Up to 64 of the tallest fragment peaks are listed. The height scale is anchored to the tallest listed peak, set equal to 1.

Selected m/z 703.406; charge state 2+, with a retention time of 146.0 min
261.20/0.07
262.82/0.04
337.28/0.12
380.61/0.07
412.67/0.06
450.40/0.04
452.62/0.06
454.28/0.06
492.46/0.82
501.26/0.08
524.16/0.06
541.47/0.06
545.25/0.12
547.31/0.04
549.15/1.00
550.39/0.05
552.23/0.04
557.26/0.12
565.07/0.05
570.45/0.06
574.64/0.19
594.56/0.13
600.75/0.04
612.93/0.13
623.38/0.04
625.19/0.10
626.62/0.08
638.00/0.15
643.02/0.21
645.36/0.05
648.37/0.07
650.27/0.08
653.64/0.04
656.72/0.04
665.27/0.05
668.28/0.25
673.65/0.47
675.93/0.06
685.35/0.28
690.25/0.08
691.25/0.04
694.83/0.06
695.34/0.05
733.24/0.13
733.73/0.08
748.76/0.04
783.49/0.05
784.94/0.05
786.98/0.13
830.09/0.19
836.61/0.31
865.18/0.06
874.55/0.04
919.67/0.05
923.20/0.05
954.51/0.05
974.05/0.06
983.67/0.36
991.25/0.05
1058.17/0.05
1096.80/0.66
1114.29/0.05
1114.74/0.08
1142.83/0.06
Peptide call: [TMTpro]-LGVVYFLQY, confident, 99%
PTMs: a TMTpro tag on the N-terminus
Chemical formula: C64[13C]7H105N11[15N]2O16
Calculated mass: 1404.7978 Da
Cleavages seen: 5 of 8
Protein match: Protein sel-1 homolog 1 (Sel1l, Q9Z2G6)
Observed mass: 1404.797 Da
Termini: one end was not made by the enzyme
Residues the ladder does not order: L1-V3, Q8-Y9
Annotation: 570.45 [y4]; 574.64 [b3]; 673.65 [b4]; 733.24 [y5]; 836.61 [b5]; 983.67 [b6]; 1096.80 [b7]

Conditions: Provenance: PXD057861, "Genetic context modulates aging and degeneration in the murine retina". The biological material was derived from Mus musculus. Enzyme: trypsin. Data were collected with CID fragmentation on Orbitrap Eclipse. MS2 resolution: low (0.5 m/z tolerance).